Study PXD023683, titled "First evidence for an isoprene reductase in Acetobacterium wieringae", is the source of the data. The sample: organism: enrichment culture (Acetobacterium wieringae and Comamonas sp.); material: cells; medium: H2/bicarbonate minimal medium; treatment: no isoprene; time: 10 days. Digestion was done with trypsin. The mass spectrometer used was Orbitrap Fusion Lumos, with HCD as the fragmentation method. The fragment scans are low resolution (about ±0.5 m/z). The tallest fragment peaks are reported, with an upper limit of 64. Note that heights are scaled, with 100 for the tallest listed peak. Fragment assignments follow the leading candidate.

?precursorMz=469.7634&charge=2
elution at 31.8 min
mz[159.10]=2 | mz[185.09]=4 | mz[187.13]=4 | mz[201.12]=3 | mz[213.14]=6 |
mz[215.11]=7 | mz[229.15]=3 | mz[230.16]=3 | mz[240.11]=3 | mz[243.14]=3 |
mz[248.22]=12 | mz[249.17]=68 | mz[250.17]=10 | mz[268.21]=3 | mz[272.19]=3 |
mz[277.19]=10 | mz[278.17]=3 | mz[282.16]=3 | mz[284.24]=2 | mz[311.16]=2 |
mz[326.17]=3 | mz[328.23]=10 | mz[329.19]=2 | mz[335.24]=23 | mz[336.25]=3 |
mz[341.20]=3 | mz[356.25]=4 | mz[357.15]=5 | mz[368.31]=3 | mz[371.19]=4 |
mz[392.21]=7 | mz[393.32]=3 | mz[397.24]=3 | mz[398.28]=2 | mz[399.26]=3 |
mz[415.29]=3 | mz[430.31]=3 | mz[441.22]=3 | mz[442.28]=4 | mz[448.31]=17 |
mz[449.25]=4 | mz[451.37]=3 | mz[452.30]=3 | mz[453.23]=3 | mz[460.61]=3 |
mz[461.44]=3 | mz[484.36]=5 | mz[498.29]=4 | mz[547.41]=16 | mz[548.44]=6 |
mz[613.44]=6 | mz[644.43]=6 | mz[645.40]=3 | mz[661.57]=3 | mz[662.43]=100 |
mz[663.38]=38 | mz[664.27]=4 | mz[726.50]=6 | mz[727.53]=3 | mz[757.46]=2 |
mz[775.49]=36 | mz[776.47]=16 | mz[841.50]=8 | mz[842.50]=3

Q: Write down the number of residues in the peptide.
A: The peptide has 8 residues.

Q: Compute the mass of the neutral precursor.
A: The m/z less the proton mass (1.00728), all multiplied by 2, is 937.512 Da.

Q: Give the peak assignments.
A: 248.22 y2 +TK | 335.24 y3 +S | 448.31 y4 +L | 547.41 y5 +V | 662.43 y6 +D | 775.49 y7 +L | 277.19 b2 +YL | 392.21 b3 +D | 230.16 y2-H2O | 430.31 y4-H2O | 644.43 y6-H2O | 757.46 y7-H2O | 249.17 a2 | 449.25 y4 isotope | 548.44 y5 isotope | 663.38 y6 isotope | 776.47 y7 isotope

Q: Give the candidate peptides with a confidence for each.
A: YLDVLSTK (very strong, 99%)

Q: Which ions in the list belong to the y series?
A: y2, y3, y4, y5, y6 and y7.

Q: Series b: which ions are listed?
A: b2 and b3.

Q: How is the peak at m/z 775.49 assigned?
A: m/z 775.49: y7, the last 7 residues (LDVLSTK), charge 1+.

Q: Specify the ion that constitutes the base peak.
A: That peak, m/z 662.43, is y6: the last 6 residues (DVLSTK), charge 1+.